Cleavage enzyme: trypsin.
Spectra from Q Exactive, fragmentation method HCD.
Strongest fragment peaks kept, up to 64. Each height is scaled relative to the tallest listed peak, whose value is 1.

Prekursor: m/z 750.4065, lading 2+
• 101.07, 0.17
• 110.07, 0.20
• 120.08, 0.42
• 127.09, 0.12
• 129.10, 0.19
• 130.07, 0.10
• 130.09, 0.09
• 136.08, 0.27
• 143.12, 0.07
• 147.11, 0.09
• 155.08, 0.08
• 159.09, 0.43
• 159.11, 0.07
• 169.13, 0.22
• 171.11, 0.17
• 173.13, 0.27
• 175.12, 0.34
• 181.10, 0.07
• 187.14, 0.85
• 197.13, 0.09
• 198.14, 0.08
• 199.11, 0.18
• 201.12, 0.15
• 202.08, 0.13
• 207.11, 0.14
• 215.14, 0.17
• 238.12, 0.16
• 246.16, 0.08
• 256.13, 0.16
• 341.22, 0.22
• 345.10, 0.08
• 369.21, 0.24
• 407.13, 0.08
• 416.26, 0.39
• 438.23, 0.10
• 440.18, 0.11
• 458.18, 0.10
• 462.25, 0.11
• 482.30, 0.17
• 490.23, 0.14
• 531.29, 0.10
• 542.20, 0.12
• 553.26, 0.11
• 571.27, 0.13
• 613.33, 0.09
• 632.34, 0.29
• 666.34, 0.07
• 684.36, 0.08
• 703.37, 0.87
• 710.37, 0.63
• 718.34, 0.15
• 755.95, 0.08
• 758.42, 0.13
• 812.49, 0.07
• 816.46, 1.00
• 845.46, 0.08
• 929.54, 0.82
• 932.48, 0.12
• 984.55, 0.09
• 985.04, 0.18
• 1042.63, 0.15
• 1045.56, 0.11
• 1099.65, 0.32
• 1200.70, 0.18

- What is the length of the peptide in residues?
  It has 15 residues.

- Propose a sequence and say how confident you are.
  DSPTGLLIATDVAAR
Assignment confidence: secure

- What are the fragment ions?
  175.12	y_1
238.12	internal PTG-18
246.16	y_2
256.13	internal PTG
369.21	internal PTGL
416.26	y_4
440.18	b_5-18
482.30	internal PTGLL
531.29	y_5
553.26	b_6-18
571.27	b_6
632.34	y_6
684.36	b_7
703.37	y_7
816.46	y_8
929.54	y_9
1042.63	y_10
1099.65	y_11
1200.70	y_12

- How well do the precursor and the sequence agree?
  That is an error of -0.4 ppm, since the calculated m/z is 750.4068.

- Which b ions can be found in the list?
  b6 and b7.

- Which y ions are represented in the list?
  y1, y2, y4, y5, y6, y7, y8, y9, y10, y11 and y12.

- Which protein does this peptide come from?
  ATP-dependent RNA helicase (cg9143, Q6NQY9), residues 593 to 607.